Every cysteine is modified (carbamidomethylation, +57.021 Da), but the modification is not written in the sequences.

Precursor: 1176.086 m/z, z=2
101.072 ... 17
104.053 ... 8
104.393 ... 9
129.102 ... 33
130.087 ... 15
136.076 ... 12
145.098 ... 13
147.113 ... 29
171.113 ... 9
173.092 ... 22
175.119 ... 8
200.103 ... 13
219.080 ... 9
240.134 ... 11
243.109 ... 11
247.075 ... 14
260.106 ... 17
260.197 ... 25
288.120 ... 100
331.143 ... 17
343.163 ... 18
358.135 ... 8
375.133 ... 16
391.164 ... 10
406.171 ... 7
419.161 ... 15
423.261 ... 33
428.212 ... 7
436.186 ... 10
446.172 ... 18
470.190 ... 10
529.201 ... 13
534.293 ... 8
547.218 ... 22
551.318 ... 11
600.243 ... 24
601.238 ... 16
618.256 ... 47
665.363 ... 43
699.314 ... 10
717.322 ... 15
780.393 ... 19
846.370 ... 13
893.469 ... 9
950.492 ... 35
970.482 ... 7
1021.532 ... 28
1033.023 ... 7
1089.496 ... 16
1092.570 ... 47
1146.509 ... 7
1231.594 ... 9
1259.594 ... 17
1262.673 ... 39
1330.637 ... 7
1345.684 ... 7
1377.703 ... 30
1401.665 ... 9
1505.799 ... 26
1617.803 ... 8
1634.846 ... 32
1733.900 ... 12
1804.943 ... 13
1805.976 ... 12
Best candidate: TADMQAVEKDGIAAGLDNQYLK
Posterior probability: 0.99
Modified residues: none
Monoisotopic mass: 2350.1475 Da
Explained intensity: 90%
Backbone bonds with an ion: 20 of 21
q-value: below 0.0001
Protein: Azurin (BB3856, P0A321)
Ions assigned: immonium Q at 101.07, immonium M at 104.05, y1-H2O+ at 129.10, y1-NH3+ at 130.09, immonium Y at 136.08, a2+ at 145.10, y1+ at 147.11, internal AV at 171.11, b2+ at 173.09, internal QA at 200.10, internal DM-CO at 219.08, internal NQ at 243.11, internal DM at 247.08, internal MQ at 260.11, y2+ at 260.20, b3+ at 288.12, internal MQA at 331.14, internal LDN at 343.16, internal DNQ at 358.14, internal DMQ at 375.13, a4+ at 391.16, internal NQY at 406.17, b4+ at 419.16, y3+ at 423.26, internal QAVE at 428.21, internal ADMQ at 446.17, y4-NH3+ at 534.29, b5+ at 547.22, y4+ at 551.32, b6-H2O+ at 600.24, b6+ at 618.26, y5+ at 665.36, b7-H2O+ at 699.31, b7+ at 717.32, y6+ at 780.39, b8+ at 846.37, y7+ at 893.47, y8+ at 950.49, y9+ at 1021.53, b10+ at 1089.50, y10+ at 1092.57, b11+ at 1146.51, a12+ at 1231.59, b12+ at 1259.59, y12+ at 1262.67, b13+ at 1330.64, y13+ at 1377.70, b14+ at 1401.67, y14+ at 1505.80, y15-NH3+ at 1617.80, y15+ at 1634.85, y16+ at 1733.90, y17+ at 1804.94

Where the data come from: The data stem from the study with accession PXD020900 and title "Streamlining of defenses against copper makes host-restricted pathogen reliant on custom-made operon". This sample is of Bordetella bronchiseptica origin. The protein sample was treated with trypsin for digestion. For these measurements the instrument was Q Exactive.